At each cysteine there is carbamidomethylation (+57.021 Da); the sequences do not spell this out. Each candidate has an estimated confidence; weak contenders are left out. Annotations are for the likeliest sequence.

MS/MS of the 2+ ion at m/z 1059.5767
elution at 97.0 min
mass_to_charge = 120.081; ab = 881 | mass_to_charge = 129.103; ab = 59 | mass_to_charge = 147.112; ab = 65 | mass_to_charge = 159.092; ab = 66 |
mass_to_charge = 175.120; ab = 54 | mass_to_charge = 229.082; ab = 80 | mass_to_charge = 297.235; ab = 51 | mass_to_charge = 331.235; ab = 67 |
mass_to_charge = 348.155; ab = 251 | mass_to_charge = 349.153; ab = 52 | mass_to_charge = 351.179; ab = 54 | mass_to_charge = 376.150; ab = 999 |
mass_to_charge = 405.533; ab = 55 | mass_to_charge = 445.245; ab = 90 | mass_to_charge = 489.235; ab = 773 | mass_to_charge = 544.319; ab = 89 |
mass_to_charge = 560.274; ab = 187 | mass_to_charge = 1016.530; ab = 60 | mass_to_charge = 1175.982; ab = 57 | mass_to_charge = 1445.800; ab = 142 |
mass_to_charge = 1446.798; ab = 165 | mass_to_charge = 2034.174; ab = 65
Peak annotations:
147.112,y1+ +K
331.235,y3+ +AL
1445.800,y14+
229.082,b2+ +(ac)-AD
376.150,b3+ +F
489.235,b4+ +L
560.274,b5+ +A
129.103,y1-H2O+
348.155,a3+
445.245,LPSF internal
120.081,imm. F
1446.798,y14+ isotope
ID: (ac)-ADFLALPSFLVENSAAVALK
Confidence: fairly confident
Runners-up: none close
PTMs: acetylation on the N-terminus
Formula: C99H156N22O29
Intensity explained: 86%
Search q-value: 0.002
From protein: Translocase of outer membrane 40 kDa subunit (KXV57_000783, A0A8H4MZ02)
Neutral mass: 2117.139 Da

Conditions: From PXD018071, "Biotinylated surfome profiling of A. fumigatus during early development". The sample was prepared from Aspergillus fumigatus CEA10. Experimental condition: strain: CEA10; extract: SDS buffer extract. The protease used was trypsin. Tandem mass spectra were obtained on Q Exactive HF.